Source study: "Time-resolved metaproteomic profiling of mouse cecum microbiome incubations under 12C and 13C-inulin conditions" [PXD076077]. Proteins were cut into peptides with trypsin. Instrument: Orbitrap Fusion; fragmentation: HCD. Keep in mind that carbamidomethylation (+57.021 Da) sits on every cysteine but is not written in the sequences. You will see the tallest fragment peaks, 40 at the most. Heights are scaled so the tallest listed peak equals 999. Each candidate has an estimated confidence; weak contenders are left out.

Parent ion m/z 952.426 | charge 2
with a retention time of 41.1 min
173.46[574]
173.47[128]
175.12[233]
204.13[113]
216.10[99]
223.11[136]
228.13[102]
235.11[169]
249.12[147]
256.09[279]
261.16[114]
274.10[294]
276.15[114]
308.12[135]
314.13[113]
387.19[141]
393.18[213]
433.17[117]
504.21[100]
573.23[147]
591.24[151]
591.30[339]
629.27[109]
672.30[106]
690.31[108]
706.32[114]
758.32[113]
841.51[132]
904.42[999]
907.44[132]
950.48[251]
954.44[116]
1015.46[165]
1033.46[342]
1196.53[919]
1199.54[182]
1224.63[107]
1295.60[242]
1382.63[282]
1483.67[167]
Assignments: 249.12 -> internal FT | 256.09 -> b3-H2O | 274.10 -> b3 | 276.15 -> y2 | 314.13 -> internal PTD | 387.19 -> y3-H2O | 504.21 -> b5-H2O | 591.24 -> b6-H2O | 591.30 -> y5 | 629.27 -> internal PTDSVE | 690.31 -> b7-H2O | 706.32 -> y6 | 904.42 -> y8 | 1015.46 -> y9-H2O | 1033.46 -> y9 | 1196.53 -> y10 | 1295.60 -> y11 | 1382.63 -> y12 | 1483.67 -> y13
Best candidate: ASDFTSVYEPTDSVEEK (0.99)
Mods: none | Calculated monoisotopic mass: 1902.8371 Da | Intensity explained: 60% | Observed mass: 1902.837 Da | Order not fixed by the main ion series: A1-D3, P10-T11, S13-E15, E16-K17